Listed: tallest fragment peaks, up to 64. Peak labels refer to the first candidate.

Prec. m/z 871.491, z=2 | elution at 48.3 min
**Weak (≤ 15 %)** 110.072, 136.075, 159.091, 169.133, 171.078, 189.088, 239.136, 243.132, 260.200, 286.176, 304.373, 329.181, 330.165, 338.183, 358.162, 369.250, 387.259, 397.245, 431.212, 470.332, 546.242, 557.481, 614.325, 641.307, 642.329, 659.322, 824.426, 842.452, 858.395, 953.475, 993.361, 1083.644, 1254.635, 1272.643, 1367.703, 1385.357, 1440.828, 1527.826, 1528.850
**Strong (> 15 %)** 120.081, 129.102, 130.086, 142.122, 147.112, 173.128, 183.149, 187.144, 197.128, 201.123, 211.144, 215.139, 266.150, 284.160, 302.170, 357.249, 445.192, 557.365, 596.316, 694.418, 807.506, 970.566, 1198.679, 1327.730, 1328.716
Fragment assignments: y(1) (147.112), y(3) (357.249), y(4) (470.332), y(5) (557.365), y(6) (694.418), y(7) (807.506), y(8) (970.566), y(9) (1083.644), y(10) (1198.679), y(11) (1327.730), y(13) (1527.826), b(2) (215.139), b(3) (302.170), b(6) (659.322), b(11) (1272.643), y(1)-H2O (129.102), y(1)-NH3 (130.086), b(2)-H2O (197.128), b(3)-H2O (284.160), b(4)-H2O (397.245), b(6)-H2O (641.307), b(11)-H2O (1254.635), a(2) (187.144), int. TS-H2O (171.078), int. SI-CO (173.128), int. LP-CO (183.149), int. TS (189.088), int. SI (201.123), int. LP (211.144), int. IE (243.132), int. SIE (330.165), int. LHS (338.183), int. IED (358.162), int. TSIE (431.212), int. SIED (445.192), Imm-H (110.072), Imm-Y (136.075)
Plausible peptides:
1. ITSIEDIYLHSLPIK (prob. 0.99)
Monoisotopic mass: 1740.9662 Da; Share of listed intensity explained: 78%; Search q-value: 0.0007; Neutral mass: 1740.967 Da

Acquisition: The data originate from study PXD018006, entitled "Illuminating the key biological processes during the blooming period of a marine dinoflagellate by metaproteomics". Material from Prorocentrum donghaiense was analysed. Protease for the digest: trypsin. Instrument: Q Exactive HF (fragmentation by HCD).